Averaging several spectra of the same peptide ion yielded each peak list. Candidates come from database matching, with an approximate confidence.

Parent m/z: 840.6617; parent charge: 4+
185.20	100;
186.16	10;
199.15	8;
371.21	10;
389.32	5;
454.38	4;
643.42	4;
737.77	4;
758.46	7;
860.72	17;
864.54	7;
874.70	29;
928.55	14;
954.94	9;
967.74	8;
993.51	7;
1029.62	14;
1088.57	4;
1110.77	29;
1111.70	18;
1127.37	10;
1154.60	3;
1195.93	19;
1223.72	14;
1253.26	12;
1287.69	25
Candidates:
- VIIGDIMIDHSGPMLETHLLMDIGMMTM(+15.99)TK (prob. 30%)
- VIIGDIMIDHSGPMLETHLLMDIGM(+15.99)MTMTK (prob. 30%)
- VIIGDIMIDHSGPMLETHLLMDIGMM(+15.99)TMTK (prob. 25%)
- other (prob. 15%)
The fragments leave the site open.
Assigned peaks for the first candidate: y6 at 758.46 | y8 +IG at 928.55 | y11 +LMD at 1287.69 | y20 2+ at 1127.37 | y21 2+ +H at 1195.93 | y22 2+ +D at 1253.26 | y25 3+ +IMI at 954.94 | y26 3+ +D at 993.51 | a2 at 185.20 | a12 at 1223.72

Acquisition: The sample analysed here came from Zea mays. The fragments were produced by HCD. The fragment scans are low resolution (about ±0.5 m/z).